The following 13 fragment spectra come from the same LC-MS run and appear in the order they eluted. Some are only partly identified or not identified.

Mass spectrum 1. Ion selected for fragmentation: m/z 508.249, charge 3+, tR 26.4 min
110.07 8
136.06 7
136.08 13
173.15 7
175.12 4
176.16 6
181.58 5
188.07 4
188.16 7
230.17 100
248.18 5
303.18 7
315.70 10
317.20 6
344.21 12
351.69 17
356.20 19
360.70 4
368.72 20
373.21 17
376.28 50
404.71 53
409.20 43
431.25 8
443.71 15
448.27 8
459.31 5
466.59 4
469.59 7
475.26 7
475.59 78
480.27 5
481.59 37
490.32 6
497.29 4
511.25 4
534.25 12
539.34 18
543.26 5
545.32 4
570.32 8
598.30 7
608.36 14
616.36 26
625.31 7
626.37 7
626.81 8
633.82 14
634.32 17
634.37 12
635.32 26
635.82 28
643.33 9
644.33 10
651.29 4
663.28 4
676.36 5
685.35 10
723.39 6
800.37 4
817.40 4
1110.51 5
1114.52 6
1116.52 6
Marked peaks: 376.28 y1 +K(+229.16) | 539.34 y2 +Y | 344.21 b1 +(+229.16)-N | 431.25 b2 +S | 351.69 b4 2+ +RD | 817.40 b5 +D | 409.20 b5 2+ | 608.36 y3-H3PO4 | 723.39 y4-H3PO4 | 570.32 b3-NH3 | 685.35 b4-NH3 | 800.37 b5-NH3 | 443.71 b6-H3PO4 2+ | 475.59 precursor-H3PO4 3+ | 136.08 imm Y | 230.17 cleaved tag
Top hit: (+229.16)-NSRDDS(+79.97)YK(+229.16)
P(correct): 99%
Could also be: nothing close
Species: Plasmodium falciparum
Measured neutral mass: 1521.725 Da

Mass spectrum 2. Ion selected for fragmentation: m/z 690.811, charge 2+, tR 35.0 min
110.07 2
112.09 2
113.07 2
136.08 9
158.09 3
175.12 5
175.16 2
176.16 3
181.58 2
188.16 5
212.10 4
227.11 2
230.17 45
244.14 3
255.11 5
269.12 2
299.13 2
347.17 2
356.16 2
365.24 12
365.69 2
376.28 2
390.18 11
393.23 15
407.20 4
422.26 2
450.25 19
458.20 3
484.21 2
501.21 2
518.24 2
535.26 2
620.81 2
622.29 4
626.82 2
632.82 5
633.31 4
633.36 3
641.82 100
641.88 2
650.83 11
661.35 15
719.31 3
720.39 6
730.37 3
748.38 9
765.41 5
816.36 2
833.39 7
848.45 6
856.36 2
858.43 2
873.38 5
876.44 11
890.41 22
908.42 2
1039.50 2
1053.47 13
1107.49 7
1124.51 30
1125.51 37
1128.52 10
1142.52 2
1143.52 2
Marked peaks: 175.12 y1 +R | 393.23 b1 +(+229.16)-Y | 450.25 b2 +G | 661.35 b4 +PN | 748.38 b5 +S | 876.44 b6 +Q | 1039.50 b7 +Y | 158.09 y1-NH3 | 244.14 y2-H3PO4 | 407.20 y3-H3PO4 | 535.26 y4-H3PO4 | 622.29 y5-H3PO4 | 833.39 y7-H3PO4 | 890.41 y8-H3PO4 | 730.37 b5-H2O | 858.43 b6-H2O | 365.24 a1 | 422.26 a2 | 633.36 a4 | 720.39 a5 | 848.45 a6 | 641.82 precursor-H3PO4 2+ | 212.10 int. PN | 269.12 int. GPN | 299.13 int. PNS | 356.16 int. GPNS | 112.09 imm R-NH3 | 136.08 imm Y | 230.17 cleaved tag
Top hit: (+229.16)-YGPNSQYS(+79.97)R
P(correct): 99%
Could also be: nothing close
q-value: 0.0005
Species: Plasmodium falciparum
Measured neutral mass: 1379.607 Da

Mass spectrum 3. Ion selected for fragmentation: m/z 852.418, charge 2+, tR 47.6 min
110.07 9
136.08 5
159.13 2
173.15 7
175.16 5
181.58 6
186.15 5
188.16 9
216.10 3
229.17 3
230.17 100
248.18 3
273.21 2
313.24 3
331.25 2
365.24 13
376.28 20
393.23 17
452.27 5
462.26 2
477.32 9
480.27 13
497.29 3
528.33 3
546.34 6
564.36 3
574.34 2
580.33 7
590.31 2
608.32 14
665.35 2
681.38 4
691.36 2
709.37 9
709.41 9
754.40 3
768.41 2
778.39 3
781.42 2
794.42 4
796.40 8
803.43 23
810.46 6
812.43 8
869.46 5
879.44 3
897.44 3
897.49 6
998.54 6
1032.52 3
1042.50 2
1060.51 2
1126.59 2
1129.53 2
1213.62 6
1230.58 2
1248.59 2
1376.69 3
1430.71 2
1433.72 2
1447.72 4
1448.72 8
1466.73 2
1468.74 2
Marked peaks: 376.28 y1 +K(+229.16) | 477.32 y2 +T | 393.23 b1 +(+229.16)-Y | 480.27 b2 +S | 608.32 b3 +Q | 709.37 b4 +T | 796.40 b5 +S | 897.44 b6 +T | 1060.51 b7 +Y | 546.34 y3-H3PO4 | 709.41 y4-H3PO4 | 810.46 y5-H3PO4 | 897.49 y6-H3PO4 | 998.54 y7-H3PO4 | 1126.59 y8-H3PO4 | 1213.62 y9-H3PO4 | 462.26 b2-H2O | 590.31 b3-H2O | 691.36 b4-H2O | 778.39 b5-H2O | 879.44 b6-H2O | 1042.50 b7-H2O | 1129.53 b8-H3PO4 | 1230.58 b9-H3PO4 | 365.24 a1 | 452.27 a2 | 580.33 a3 | 681.38 a4 | 768.41 a5 | 869.46 a6 | 1032.52 a7 | 803.43 precursor-H3PO4 2+ | 216.10 int. SQ | 136.08 imm Y | 230.17 cleaved tag
Top hit: (+229.16)-YSQTSTYS(+79.97)TK(+229.16)
P(correct): 95%
Could also be: nothing close
Species: Plasmodium falciparum
Measured neutral mass: 1702.821 Da

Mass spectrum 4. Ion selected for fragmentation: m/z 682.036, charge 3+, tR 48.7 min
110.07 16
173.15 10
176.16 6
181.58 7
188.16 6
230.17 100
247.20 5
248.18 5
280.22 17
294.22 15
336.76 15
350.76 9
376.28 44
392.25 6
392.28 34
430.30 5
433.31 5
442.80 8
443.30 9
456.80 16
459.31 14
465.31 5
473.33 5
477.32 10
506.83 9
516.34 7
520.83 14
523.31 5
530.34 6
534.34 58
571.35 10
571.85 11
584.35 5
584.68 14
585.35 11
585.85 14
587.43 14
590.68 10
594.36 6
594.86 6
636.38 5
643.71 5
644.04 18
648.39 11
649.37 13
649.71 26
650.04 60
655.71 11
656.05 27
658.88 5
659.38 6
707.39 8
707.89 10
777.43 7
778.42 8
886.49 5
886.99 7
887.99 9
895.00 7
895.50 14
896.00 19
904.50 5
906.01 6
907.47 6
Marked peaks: 376.28 y1 +K(+229.16) | 477.32 y2 +T | 534.34 y3 +G | 648.39 y4 +N | 777.43 y5 +E | 587.43 b1 +(+229.16)-K(+229.16) | 294.22 b1 2+ | 350.76 b2 2+ +L | 459.31 y2-H2O | 516.34 y3-H2O | 392.28 b3-H3PO4 2+ | 456.80 b4-H3PO4 2+ | 520.83 b5-H3PO4 2+ | 585.35 b6-H3PO4 2+ | 649.37 precursor-H3PO4 3+ | 230.17 cleaved tag | 585.85 b6-H3PO4 2+ iso1 | 649.71 precursor-H3PO4 3+ iso1
Top hit: (+229.16)-K(+229.16)LT(+79.97)EQEENGTK(+229.16)
P(correct): 99%
Could also be: nothing close
Measured neutral mass: 2043.086 Da

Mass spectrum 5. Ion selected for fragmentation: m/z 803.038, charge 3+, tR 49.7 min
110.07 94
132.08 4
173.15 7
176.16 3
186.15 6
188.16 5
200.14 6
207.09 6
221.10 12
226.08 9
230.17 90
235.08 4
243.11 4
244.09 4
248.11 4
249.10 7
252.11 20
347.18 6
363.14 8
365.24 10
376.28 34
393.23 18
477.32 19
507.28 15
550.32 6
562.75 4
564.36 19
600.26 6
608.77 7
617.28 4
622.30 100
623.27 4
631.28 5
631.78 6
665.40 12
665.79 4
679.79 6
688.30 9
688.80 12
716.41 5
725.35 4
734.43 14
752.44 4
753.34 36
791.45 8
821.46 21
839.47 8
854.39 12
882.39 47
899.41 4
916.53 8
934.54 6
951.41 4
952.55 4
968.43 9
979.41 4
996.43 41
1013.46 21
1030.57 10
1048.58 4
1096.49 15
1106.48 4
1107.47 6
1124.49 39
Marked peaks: 376.28 y1 +K(+229.16) | 477.32 y2 +T | 564.36 y3 +S | 665.40 y4 +T | 752.44 y5 +S | 393.23 b1 +(+229.16)-Y | 507.28 b2 +N | 622.30 b3 +D | 753.34 b4 +M | 882.39 b5 +E | 996.43 b6 +N | 1124.49 b7 +Q | 631.28 b8 2+ +H | 688.30 b9 2+ +N | 734.43 y5-H2O | 821.46 y6-H3PO4 | 934.54 y7-H3PO4 | 1048.58 y8-H3PO4 | 979.41 b6-NH3 | 1106.48 b7-H2O | 1107.47 b7-NH3 | 679.79 b9-NH3 2+ | 365.24 a1 | 725.35 a4 | 854.39 a5 | 968.43 a6 | 1096.49 a7 | 226.08 int. EN-H2O | 243.11 int. NQ | 244.09 int. EN | 252.11 int. HN | 110.07 imm H | 230.17 cleaved tag | 631.78 b8 2+ iso1 | 688.80 b9 2+ iso1
Top hit: (+229.16)-YNDMENQHNLS(+79.97)STSTK(+229.16)
P(correct): 80%
Could also be: (+229.16)-YNDMENQHNLSS(+79.97)TSTK(+229.16) (confidence 15%)
Species: Plasmodium falciparum
Measured neutral mass: 2406.092 Da

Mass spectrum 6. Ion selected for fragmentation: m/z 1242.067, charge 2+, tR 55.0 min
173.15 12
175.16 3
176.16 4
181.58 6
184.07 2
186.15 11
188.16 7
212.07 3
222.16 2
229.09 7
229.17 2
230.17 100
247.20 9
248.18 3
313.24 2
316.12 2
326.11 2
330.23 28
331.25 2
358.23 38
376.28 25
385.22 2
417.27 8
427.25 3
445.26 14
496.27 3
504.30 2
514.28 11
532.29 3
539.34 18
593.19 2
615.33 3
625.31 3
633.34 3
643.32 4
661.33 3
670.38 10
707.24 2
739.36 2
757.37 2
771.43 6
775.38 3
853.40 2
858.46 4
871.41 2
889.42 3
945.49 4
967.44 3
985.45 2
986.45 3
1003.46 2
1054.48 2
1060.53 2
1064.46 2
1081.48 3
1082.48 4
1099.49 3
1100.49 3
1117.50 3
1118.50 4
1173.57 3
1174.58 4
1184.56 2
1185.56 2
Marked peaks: 376.28 y1 +K(+229.16) | 539.34 y2 +Y | 670.38 y3 +M | 771.43 y4 +T | 858.46 y5 +S | 358.23 b1 +(+229.16)-Q | 445.26 b2 +S | 532.29 b3 +S | 661.33 b4 +E | 775.38 b5 +N | 889.42 b6 +N | 1003.46 b7 +N | 1117.50 b8 +N | 427.25 b2-H2O | 514.28 b3-H2O | 643.32 b4-H2O | 757.37 b5-H2O | 871.41 b6-H2O | 985.45 b7-H2O | 1099.49 b8-H2O | 1100.49 b8-NH3 | 330.23 a1 | 417.27 a2 | 504.30 a3 | 633.34 a4 | 229.09 int. NN | 230.17 cleaved tag | 1118.50 b8 iso1
Top hit: (+229.16)-QSSENNNNINNS(+79.97)STMYK(+229.16)
P(correct): 95%
Could also be: nothing close
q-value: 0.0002
Species: Plasmodium falciparum
Measured neutral mass: 2482.119 Da

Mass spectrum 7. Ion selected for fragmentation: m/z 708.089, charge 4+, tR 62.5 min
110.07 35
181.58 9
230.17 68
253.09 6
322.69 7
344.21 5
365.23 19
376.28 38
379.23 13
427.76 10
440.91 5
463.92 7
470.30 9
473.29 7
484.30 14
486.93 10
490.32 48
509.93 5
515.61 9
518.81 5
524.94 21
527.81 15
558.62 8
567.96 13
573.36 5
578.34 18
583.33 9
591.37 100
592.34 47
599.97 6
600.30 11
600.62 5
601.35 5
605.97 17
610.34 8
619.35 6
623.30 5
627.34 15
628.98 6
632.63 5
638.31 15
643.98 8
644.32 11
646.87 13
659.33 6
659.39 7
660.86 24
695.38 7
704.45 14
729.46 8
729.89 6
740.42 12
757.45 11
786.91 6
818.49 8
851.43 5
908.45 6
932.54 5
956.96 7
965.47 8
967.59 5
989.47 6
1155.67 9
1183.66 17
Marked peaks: 376.28 y1 +K(+229.16) | 490.32 y2 +N | 591.37 y3 +T | 704.45 y4 +I | 818.49 y5 +N | 932.54 y6 +N | 322.69 b4 2+ | 757.45 b5 +L | 379.23 b5 2+ | 427.76 b6 2+ +P | 967.59 b7 +L | 484.30 b7 2+ | 527.81 b8 2+ +S | 1183.66 b9 +E | 592.34 b9 2+ | 660.86 b10 2+ +H | 440.91 b10 3+ | 473.29 y2-NH3 | 573.36 y3-H2O | 344.21 y4-NH3 2+ | 627.34 b4-NH3 | 740.42 b5-NH3 | 518.81 b8-H2O 2+ | 583.33 b9-H2O 2+ | 695.38 b11-H3PO4 2+ | 729.46 a5 | 1155.67 a9 | 110.07 imm H | 230.17 cleaved tag
Top hit: (+229.16)-SRNGLPLSEHS(+79.97)S(+79.97)NENNITNK(+229.16)
P(correct): 99%
Could also be: nothing close
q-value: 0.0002
Species: Plasmodium falciparum
Measured neutral mass: 2828.327 Da

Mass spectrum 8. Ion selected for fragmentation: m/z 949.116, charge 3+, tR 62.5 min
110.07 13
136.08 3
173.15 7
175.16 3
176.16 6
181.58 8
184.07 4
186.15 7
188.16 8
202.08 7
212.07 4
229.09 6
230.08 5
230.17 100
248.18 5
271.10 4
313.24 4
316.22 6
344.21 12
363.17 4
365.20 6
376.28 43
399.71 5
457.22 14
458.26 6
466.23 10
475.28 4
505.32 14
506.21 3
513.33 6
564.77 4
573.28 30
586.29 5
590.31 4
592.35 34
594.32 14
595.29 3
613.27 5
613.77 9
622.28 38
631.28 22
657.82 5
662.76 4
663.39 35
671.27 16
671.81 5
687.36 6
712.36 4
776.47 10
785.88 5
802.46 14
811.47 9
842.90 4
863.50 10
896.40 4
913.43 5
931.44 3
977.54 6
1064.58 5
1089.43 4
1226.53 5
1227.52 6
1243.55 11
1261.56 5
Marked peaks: 376.28 y1 +K(+229.16) | 505.32 y2 +E | 592.35 y3 +S | 663.39 y4 +A | 776.47 y5 +L | 863.50 y6 +S | 977.54 y7 +N | 1064.58 y8 +S | 344.21 b1 +(+229.16)-N | 458.26 b2 +N | 573.28 b3 +D | 365.20 b4 2+ +R | 506.21 b6 2+ +S(+79.97)D | 671.27 b9 2+ +TND | 712.36 b4-NH3 | 399.71 b5-H3PO4 2+ | 913.43 b6-H3PO4 | 457.22 b6-H3PO4 2+ | 564.77 b8-H3PO4 2+ | 1243.55 b9-H3PO4 | 622.28 b9-H3PO4 2+ | 671.81 b10-H3PO4 2+ | 1226.53 b20-H2O 2+ | 316.22 a1 | 184.07 int. NS-H2O | 202.08 int. NS | 229.09 int. NN | 230.08 int. ND | 230.17 cleaved tag
Top hit: (+229.16)-NNDRS(+79.97)DTNDVLNNSNSLASEK(+229.16)
P(correct): 95%
Could also be: nothing close
Species: Plasmodium falciparum
Measured neutral mass: 2844.326 Da

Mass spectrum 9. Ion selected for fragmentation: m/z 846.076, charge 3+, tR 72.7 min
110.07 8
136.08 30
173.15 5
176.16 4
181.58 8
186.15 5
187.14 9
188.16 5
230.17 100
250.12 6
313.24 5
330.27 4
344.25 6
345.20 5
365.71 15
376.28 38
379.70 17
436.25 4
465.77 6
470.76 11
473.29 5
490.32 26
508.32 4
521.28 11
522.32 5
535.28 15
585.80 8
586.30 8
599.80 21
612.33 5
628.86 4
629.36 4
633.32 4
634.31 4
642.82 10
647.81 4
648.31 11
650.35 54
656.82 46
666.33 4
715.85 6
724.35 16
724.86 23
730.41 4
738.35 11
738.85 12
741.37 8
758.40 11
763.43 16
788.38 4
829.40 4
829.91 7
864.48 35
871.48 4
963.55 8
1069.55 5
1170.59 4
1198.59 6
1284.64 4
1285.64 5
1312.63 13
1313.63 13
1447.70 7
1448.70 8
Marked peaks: 376.28 y1 +K(+229.16) | 490.32 y2 +N | 650.35 y3 +C(+57.02) | 763.43 y4 +I | 864.48 y5 +T | 963.55 y6 +V | 629.36 b3 +(+229.16)-REN | 758.40 b4 +E | 379.70 b4 2+ | 871.48 b5 +I | 436.25 b5 2+ | 473.29 y2-NH3 | 633.32 y3-NH3 | 612.33 b3-NH3 | 741.37 b4-NH3 | 470.76 b6-H3PO4 2+ | 1069.55 b7-H3PO4 | 535.28 b7-H3PO4 2+ | 1198.59 b8-H3PO4 | 599.80 b8-H3PO4 2+ | 1312.63 b9-H3PO4 | 656.82 b9-H3PO4 2+ | 738.35 b10-H3PO4 2+ | 730.41 a4 | 136.08 imm Y | 230.17 cleaved tag | 738.85 b10-H3PO4 2+ iso1 | 1313.63 b9-H3PO4 iso1
Top hit: (+229.16)-RENEIS(+79.97)EENYVTIC(+57.02)NK(+229.16)
P(correct): 99%
Could also be: nothing close
Species: Plasmodium falciparum
Measured neutral mass: 2535.206 Da

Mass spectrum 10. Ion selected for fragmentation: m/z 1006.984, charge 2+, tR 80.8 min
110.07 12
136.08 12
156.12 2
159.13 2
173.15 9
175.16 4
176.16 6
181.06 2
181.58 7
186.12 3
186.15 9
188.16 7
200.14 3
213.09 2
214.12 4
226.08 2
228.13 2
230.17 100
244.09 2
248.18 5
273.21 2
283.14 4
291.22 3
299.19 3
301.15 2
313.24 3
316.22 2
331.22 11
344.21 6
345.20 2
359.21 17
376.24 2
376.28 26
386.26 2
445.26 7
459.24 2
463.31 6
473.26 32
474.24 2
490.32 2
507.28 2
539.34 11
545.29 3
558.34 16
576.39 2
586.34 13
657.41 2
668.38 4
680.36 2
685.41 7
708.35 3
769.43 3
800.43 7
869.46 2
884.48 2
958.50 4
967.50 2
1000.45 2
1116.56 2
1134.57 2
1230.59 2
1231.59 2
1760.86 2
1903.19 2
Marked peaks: 376.28 y1 +K(+229.16) | 539.34 y2 +Y | 668.38 y3 +E | 769.43 y4 +T | 359.21 b1 +(+229.16)-E | 473.26 b2 +N | 586.34 b3 +I | 685.41 b4 +V | 800.43 b5 +D | 1230.59 y8-H3PO4 | 869.46 b6-H3PO4 | 331.22 a1 | 445.26 a2 | 558.34 a3 | 657.41 a4 | 136.08 imm Y | 230.17 cleaved tag | 1231.59 y8-H3PO4 iso1
Top hit: (+229.16)-ENIVDS(+79.97)YNTEYK(+229.16)
P(correct): 95%
Could also be: nothing close
Species: Plasmodium falciparum
Measured neutral mass: 2011.953 Da

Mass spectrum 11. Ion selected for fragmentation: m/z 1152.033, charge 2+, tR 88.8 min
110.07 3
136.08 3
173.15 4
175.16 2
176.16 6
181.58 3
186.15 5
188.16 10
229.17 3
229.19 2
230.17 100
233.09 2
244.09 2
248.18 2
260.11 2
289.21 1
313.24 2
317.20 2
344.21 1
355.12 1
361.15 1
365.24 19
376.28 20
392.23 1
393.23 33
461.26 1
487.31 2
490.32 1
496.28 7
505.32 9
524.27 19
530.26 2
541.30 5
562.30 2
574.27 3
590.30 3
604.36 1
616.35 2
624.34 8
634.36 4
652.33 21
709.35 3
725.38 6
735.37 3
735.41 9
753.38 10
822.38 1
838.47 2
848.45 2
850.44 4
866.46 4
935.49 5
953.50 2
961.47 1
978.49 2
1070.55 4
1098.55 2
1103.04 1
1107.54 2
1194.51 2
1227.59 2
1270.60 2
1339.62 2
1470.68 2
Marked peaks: 376.28 y1 +K(+229.16) | 505.32 y2 +E | 634.36 y3 +E | 735.41 y4 +T | 850.44 y5 +D | 978.49 y6 +Q | 1107.54 y7 +E | 1270.60 y8 +Y | 393.23 b1 +(+229.16)-Y | 524.27 b2 +M | 652.33 b3 +Q | 753.38 b4 +T | 866.46 b5 +L | 487.31 y2-H2O | 616.35 y3-H2O | 961.47 y6-NH3 | 1339.62 y9-H3PO4 | 735.37 b4-H2O | 848.45 b5-H2O | 935.49 b6-H3PO4 | 1098.55 b7-H3PO4 | 1227.59 b8-H3PO4 | 1470.68 b10-H3PO4 | 365.24 a1 | 496.28 a2 | 624.34 a3 | 725.38 a4 | 838.47 a5 | 1103.04 precursor-H3PO4 2+ | 244.09 int. QD | 260.11 int. MQ | 361.15 int. MQT | 136.08 imm Y | 230.17 cleaved tag
Top hit: (+229.16)-YMQTLS(+79.97)YEQDTEEK(+229.16)
P(correct): 99%
Could also be: nothing close
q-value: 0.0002
Species: Plasmodium falciparum
Measured neutral mass: 2302.051 Da

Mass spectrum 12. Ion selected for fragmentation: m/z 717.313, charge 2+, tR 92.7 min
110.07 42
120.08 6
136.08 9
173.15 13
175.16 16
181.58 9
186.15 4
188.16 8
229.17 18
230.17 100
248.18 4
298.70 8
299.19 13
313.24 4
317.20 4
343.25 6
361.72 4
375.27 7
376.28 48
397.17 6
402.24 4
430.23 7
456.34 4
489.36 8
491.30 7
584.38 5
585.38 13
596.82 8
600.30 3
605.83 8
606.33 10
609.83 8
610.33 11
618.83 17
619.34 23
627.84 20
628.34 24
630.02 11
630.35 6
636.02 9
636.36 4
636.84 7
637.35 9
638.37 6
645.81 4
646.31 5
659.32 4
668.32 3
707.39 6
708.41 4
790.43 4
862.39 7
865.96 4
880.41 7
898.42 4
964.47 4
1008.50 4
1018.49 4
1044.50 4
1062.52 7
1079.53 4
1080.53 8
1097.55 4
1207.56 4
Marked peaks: 376.28 y1 +K(+229.16) | 491.30 y2 +D | 638.37 y3 +F | 397.17 b1 +(+229.16)-S(+79.97) | 707.39 y4-H3PO4 | 430.23 b2-H3PO4 | 668.32 precursor-H3PO4 2+ | 120.08 imm F | 230.17 cleaved tag
Top hit: (+229.16)-S(+79.97)MTS(+79.97)FDK(+229.16)
P(correct): 75%
Could also be: (+229.16)-S(+79.97)MT(+79.97)SFDK(+229.16) (confidence 10%); something else (confidence 15%)
Species: Plasmodium falciparum
Measured neutral mass: 1432.611 Da

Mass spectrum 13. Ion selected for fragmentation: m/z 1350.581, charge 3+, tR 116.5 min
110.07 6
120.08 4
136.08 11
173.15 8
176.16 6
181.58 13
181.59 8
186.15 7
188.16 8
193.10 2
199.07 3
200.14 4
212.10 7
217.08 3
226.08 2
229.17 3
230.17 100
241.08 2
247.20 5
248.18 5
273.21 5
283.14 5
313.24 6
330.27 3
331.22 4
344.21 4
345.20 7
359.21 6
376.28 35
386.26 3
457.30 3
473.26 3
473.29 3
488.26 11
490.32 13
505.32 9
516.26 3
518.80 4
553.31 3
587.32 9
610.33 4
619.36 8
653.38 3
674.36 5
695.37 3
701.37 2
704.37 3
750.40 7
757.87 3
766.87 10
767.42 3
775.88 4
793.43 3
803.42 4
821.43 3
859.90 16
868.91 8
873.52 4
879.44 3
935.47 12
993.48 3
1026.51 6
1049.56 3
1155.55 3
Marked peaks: 376.28 y1 +K(+229.16) | 505.32 y2 +E | 619.36 y3 +N | 750.40 y4 +M | 879.44 y5 +E | 1026.51 y6 +F | 1155.55 y7 +E | 345.20 b1 +(+229.16)-D | 516.26 b3 +NG | 873.52 b4 +K(+229.16) | 518.80 b5 2+ +Y | 553.31 b6-H3PO4 2+ | 610.33 b7-H3PO4 2+ | 775.88 b10-H3PO4 2+ | 868.91 b12-H3PO4 2+ | 120.08 imm F | 136.08 imm Y | 230.17 cleaved tag
Top hit: (+229.16)-DNGK(+229.16)YS(+79.97)NSEDADM(+15.99)VGYES(+79.97)ANIEFEMNEK(+229.16)
P(correct): 60%
Could also be: (+229.16)-DNGK(+229.16)YS(+79.97)NSEDADM(+15.99)VGY(+79.97)ESANIEFEMNEK(+229.16) (confidence 30%)
Species: Plasmodium falciparum
Measured neutral mass: 4048.721 Da

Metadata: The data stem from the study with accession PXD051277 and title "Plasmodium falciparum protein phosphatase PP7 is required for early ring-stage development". The specimen is from Plasmodium falciparum 3D7. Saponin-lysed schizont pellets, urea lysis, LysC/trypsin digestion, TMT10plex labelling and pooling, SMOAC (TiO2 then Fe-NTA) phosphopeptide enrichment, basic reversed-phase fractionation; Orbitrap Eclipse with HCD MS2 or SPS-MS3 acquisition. Recorded for this sample: strain: 3D7 DiCre PP7-HA:loxP; material: schizonts (saponin-lysed parasite pellet); medium: RPMI 1640 with Albumax II in human erythrocytes; extract: SMOAC phosphopeptide enrichment, basic reversed-phase fractionation; tmt channels: vehicle (DMSO) vs rapamycin-induced PP7 disruption, 5 each; fraction: fraction 4. Proteolysis was carried out with trypsin. Mass spectrometer Orbitrap Eclipse, fragmentation HCD.